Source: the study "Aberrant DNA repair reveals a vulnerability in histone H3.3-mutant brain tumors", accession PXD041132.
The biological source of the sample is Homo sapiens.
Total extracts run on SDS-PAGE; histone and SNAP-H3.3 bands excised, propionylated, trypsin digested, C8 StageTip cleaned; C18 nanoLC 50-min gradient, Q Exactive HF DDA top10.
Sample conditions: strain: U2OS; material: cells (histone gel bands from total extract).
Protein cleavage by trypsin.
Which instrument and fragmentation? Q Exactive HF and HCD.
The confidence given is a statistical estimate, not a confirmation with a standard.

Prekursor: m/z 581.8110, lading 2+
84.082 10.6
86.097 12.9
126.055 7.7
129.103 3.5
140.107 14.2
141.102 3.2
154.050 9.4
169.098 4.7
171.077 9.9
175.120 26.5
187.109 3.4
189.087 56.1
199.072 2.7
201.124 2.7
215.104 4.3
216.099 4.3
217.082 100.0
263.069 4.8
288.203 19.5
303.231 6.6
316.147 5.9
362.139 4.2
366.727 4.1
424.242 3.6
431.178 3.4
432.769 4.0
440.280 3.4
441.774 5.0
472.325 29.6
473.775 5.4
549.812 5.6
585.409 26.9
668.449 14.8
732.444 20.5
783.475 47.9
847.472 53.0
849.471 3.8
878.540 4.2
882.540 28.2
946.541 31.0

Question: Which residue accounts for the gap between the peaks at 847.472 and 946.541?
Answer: A gap of 99.069 fits valine (V), residue mass 99.068.

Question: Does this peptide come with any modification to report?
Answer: Yes, the peptide is modified: oxidation on M5 and propionylation on K7.

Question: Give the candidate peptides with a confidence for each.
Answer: SEVDM[Oxidation]LK[Propionyl]IR
Match confidence: strong, 90%

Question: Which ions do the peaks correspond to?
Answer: 175.120 y(1) | 288.203 y(2) | 472.325 y(3) | 585.409 y(4) | 732.444 y(5) | 366.727 y(5)^2+ | 847.472 y(6) | 424.242 y(6)^2+ | 946.541 y(7) | 473.775 y(7)^2+ | 217.082 b(2) | 316.147 b(3) | 431.178 b(4) | 668.449 y(5)-CH4SO | 783.475 y(6)-CH4SO | 882.540 y(7)-CH4SO | 441.774 y(7)-CH4SO^2+ | 199.072 b(2)-H2O | 189.087 a(2) | 549.812 precursor-CH4SO^2+ | 187.109 int. VD-CO | 215.104 int. VD | 263.069 int. DM[Oxidation] | 362.139 int. VDM[Oxidation] | 86.097 immonium L/I

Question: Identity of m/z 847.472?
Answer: The peak at m/z 847.472 is the ion y(6), which here means the last 6 residues (DMLKIR), charge 1+.